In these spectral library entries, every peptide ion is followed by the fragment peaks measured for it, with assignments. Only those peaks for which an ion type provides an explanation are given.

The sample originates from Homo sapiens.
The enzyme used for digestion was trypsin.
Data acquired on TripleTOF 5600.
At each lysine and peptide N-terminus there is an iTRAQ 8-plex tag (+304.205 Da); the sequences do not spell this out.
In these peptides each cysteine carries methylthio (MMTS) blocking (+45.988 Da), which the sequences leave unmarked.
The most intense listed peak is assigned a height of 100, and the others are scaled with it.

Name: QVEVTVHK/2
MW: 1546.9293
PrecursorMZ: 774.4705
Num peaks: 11
405.274 20 a1+
433.272 100 b1+
451.310 50 y1+
532.341 25 b2+
661.381 50 b3+
760.458 30 b4+
765.953 30 precursor-NH3++
861.490 20 b5+
887.570 25 y5+
942.549 19 b6-H2O+
1098.640 15 y7-NH3+
Conf.: confident, 98%